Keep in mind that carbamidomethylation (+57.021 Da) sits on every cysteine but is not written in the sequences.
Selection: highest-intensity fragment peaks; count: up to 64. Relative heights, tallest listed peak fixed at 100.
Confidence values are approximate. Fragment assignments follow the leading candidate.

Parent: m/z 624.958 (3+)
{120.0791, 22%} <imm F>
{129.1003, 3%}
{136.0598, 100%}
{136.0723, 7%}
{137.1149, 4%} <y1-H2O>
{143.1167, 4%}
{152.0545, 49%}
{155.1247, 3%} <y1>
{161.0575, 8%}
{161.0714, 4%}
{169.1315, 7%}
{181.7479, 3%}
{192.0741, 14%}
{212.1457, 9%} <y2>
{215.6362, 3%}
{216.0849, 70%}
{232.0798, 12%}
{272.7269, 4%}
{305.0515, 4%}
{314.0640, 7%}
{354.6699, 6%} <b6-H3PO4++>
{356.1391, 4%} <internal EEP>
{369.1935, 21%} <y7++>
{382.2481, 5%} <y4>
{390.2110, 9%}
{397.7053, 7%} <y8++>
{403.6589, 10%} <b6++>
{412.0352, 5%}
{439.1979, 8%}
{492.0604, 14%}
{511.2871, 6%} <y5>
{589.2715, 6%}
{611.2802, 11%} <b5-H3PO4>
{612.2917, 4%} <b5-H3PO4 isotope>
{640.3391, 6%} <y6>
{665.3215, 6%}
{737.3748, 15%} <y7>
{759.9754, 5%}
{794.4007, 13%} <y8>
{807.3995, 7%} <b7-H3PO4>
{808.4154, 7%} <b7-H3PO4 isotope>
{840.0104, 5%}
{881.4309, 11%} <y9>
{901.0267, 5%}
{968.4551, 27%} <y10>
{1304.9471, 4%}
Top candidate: FS(+79.97)K(+8.01)EEPVSSGPEEAVGK(+8.01) (99%)
Formula: C65[13C]12H122N15[15N]4O32P; Cleavages seen: 10 of 16; From protein: Nucleolar protein 56 (NOP56, O00567); Location: 562-578; Neutral mass: 1871.852 Da; Stretches of unproven order: F1-P6, A14-V15

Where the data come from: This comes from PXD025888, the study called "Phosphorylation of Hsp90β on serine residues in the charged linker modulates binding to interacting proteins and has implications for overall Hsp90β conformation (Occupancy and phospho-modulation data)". In terms of species, the sample is from Homo sapiens. Which instrument? Orbitrap Fusion.